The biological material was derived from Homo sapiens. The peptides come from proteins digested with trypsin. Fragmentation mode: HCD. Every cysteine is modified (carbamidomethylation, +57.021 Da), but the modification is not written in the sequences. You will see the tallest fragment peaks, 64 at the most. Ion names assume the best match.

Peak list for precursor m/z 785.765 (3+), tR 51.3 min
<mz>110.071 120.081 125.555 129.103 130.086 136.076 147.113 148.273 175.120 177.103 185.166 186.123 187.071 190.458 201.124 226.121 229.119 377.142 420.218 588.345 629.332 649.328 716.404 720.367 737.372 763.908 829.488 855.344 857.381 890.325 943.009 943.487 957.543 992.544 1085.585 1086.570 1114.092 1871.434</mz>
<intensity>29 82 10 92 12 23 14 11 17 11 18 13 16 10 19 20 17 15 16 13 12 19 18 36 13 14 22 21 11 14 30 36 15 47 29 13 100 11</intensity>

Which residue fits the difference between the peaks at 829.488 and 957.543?
The gap amounts to 128.055; the matching residue is glutamine (Q) at residue mass 128.059.

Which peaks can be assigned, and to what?
- y1, 175.120
- b2, 186.123
- y5, 588.345
- y6, 716.404
- b14(2+), 763.908
- y7, 829.488
- y16(2+), 943.009
- y8, 957.543
- y17(2+), 992.544
- y19(2+), 1085.585
- b10, 1086.570
- y20(2+), 1114.092

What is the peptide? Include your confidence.
* KGSVVTNERDQALQLQVLNSR (confidence 99%)

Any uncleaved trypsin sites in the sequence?
2 altogether: after K1 and R9.

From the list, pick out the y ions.
y1, y5, y6, y7, y8, y16, y17, y19 and y20.